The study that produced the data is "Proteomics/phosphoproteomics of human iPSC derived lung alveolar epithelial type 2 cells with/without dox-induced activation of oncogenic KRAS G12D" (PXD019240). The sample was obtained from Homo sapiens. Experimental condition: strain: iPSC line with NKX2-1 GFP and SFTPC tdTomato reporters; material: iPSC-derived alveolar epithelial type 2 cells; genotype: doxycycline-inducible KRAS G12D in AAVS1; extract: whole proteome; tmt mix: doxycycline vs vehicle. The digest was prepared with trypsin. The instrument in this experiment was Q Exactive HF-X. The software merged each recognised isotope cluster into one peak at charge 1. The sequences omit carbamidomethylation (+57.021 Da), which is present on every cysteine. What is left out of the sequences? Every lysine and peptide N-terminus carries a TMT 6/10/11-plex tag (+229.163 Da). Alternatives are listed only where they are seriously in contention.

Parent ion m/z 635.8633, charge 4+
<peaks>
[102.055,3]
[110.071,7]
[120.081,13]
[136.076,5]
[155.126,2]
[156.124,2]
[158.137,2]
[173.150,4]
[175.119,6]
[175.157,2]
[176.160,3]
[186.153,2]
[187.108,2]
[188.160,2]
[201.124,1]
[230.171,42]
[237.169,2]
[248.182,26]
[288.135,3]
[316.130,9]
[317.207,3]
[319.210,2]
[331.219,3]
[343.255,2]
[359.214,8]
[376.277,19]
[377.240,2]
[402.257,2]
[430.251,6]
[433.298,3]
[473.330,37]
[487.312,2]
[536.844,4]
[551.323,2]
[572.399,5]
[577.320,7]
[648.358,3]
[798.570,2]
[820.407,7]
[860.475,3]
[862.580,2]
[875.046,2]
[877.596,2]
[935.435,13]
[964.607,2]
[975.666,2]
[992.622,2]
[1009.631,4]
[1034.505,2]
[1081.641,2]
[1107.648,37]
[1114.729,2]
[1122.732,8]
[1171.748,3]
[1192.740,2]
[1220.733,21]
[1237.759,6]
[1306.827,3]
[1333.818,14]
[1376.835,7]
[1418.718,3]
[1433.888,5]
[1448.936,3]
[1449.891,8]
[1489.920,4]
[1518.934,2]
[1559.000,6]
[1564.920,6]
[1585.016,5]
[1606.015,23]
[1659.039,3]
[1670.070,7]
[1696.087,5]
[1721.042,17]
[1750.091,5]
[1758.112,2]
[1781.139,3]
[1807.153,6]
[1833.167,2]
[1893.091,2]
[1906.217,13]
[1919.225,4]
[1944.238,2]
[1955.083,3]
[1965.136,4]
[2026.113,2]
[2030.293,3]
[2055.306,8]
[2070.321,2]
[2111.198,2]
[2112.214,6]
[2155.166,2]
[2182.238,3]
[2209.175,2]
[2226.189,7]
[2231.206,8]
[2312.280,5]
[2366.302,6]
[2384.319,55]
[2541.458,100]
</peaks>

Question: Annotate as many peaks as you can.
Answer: [(376.28, "y1 +K"), (862.58, "y3 +KE"), (975.67, "y4 +L"), (1122.73, "y5 +F"), (1237.76, "y6 +D"), (1606.02, "y9 +VIR"), (1721.04, "y10 +D"), (1893.09, "y12 +GD"), (2111.20, "y14 +FA"), (2182.24, "y15 +A"), (359.21, "b1 +E"), (430.25, "b2 +A"), (577.32, "b3 +F"), (648.36, "b4 +A"), (820.41, "b6 +GD"), (935.44, "b7 +D"), (1034.51, "b8 +V"), (1418.72, "b11 +IRD"), (487.31, "y2-H2O"), (1220.73, "y6-NH3"), (1376.84, "y7-NH3"), (1489.92, "y8-NH3"), (331.22, "a1"), (402.26, "a2"), (102.06, "E immonium"), (120.08, "F immonium"), (230.17, "cleaved tag"), (2112.21, "y14 isotope")]

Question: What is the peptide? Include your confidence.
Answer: EAFAGDDVIRDFLKEK
Certainty: very strong, 99%

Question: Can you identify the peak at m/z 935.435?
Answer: The annotation at m/z 935.435 is b7, which stands for the first 7 residues (EAFAGDD), charge 1+.

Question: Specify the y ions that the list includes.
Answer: y1, y3, y4, y5, y6, y9, y10, y12, y14 and y15.

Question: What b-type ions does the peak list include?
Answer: b1, b2, b3, b4, b6, b7, b8 and b11.